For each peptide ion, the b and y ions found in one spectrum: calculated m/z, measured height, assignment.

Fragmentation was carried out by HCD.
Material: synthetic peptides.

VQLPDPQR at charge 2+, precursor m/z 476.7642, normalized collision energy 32
175.119	6	y1
228.134	77	b2
306.659	11	y5^2
341.218	7	b3
363.201	2	y6^2
400.230	100	y3
515.257	3	y4
612.310	67	y5
725.394	41	y6
853.453	2	y7

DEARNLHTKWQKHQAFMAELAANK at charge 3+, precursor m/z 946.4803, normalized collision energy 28
147.113	20	y1
261.156	80	y2
332.193	60	y3
403.230	20	y4
516.314	20	y5
665.832	40	y12^2
690.344	40	b11^2
754.392	80	b12^2
836.401	100	b7
886.949	80	y15^2
922.469	40	b15^2
937.449	40	b8
996.003	20	b16^2
1065.540	60	y10
1161.563	40	b19^2
1193.598	20	y11
1218.105	40	b20^2
1253.624	40	b21^2
1289.143	40	b22^2

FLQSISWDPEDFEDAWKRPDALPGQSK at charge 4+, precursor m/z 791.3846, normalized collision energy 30
147.113	10	y1
234.145	12	y2
261.160	40	b2
389.218	23	b3
476.250	15	b4
516.278	52	y5
534.793	3	y10^2
598.841	3	y11^2
615.648	2	y16^3
653.990	7	y17^3
676.366	3	b6
691.881	3	y12^2
727.399	20	y13^2
729.355	100	y19^3
767.698	30	y20^3
784.913	18	y14^2
829.724	7	y21^3
849.434	17	y15^2
858.735	13	y22^3
912.479	15	y9
922.968	28	y16^2
925.440	7	y24^3
977.473	8	b8
980.482	33	y17^2
1045.003	18	y18^2
1093.529	100	y19^2
1151.043	33	y20^2
1244.082	3	y21^2
1287.598	15	y22^2

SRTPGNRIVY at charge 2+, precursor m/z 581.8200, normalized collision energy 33
182.081	20	y1
244.140	29	b2
281.150	19	y2
345.188	20	b3
385.207	51	b7^2
409.730	17	y7^2
441.749	20	b8^2
442.241	8	b4
460.253	8	y8^2
491.283	74	b9^2
499.262	3	b5
538.304	7	y9^2
613.305	4	b6
664.378	3	y5
721.399	9	y6
818.452	100	y7
919.500	72	y8

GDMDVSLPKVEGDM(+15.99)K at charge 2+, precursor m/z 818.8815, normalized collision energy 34
147.113	15	y1
173.056	9	b2
294.148	45	y2
304.096	20	b3
419.123	65	b4
460.231	11	y8^2
466.197	17	y4
518.192	16	b5
560.289	3	y10^2
595.239	17	y5
605.224	16	b6
609.824	7	y11^2
667.337	5	y12^2
672.311	2	b13^2
694.308	17	y6
718.308	7	b7
732.857	3	y13^2
822.403	7	y7
919.455	100	y8
1032.539	14	y9
1042.524	3	b10
1119.571	36	y10
1171.566	3	b11
1218.640	3	y11
1333.667	7	y12
1343.615	10	b13

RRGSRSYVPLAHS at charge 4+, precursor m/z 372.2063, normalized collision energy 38
106.050	5	y1
157.108	3	b2^2
205.126	8	b5^3
234.137	17	b6^3
243.109	17	y2
262.645	2	y5^2
288.491	25	b7^3
307.186	5	b5^2
312.179	100	y6^2
314.146	6	y3
321.514	47	b8^3
350.702	5	b6^2
353.865	85	b9^3
391.560	7	b10^3
415.239	2	b11^3
427.230	2	y4
432.233	28	b7^2
481.768	70	b8^2
515.277	2	y9^2
524.283	3	y5
530.294	11	b9^2
586.836	11	b10^2

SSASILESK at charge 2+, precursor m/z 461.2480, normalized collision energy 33
147.113	13	y1
175.071	57	b2
234.145	80	y2
246.108	8	b3
295.181	3	y5^2
333.140	6	b4
363.187	40	y3
476.271	80	y4
589.356	37	y5
676.388	100	y6
747.425	86	y7
834.457	16	y8

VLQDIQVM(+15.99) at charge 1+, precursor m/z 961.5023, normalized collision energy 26
166.053	12	y1
213.160	6	b2
265.122	14	y2
341.218	25	b3
393.180	47	y3
456.245	100	b4
506.264	13	y4
569.329	70	b5
621.291	6	y5
697.388	90	b6
749.350	13	y6
796.456	75	b7
862.434	2	y7

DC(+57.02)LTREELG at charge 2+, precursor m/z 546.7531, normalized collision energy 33
189.123	38	y2
276.065	88	b2
388.174	7	b6^2
389.149	8	b3
452.695	14	b7^2
490.197	4	b4
603.310	18	y5
646.298	9	b5
704.357	79	y6
775.340	16	b6
817.441	100	y7
904.383	93	b7

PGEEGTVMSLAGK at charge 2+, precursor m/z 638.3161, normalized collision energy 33
147.113	28	y1
155.081	91	b2
204.134	87	y2
275.171	81	y3
284.124	100	b3
388.255	28	y4
413.167	68	b4
470.188	8	b5
475.287	56	y5
571.236	9	b6
606.328	61	y6
670.304	16	b7
705.396	32	y7
801.345	9	b8
806.444	19	y8
863.466	75	y9
888.377	10	b9
992.508	40	y10
1001.461	4	b10
1072.498	3	b11
1121.551	23	y11
1129.519	2	b12
1178.572	68	y12

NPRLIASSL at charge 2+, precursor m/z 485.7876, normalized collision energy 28
132.102	63	y1
219.134	100	y2
241.148	2	b4^2
297.690	7	b5^2
306.166	15	y3
333.208	17	b6^2
368.204	11	b3
376.724	6	b7^2
377.203	6	y4
420.240	2	b8^2
428.766	2	y8^2
481.288	18	b4
490.287	1	y5
594.372	61	b5
665.409	78	b6
752.441	66	b7
759.472	2	y7
839.473	54	b8
856.525	2	y8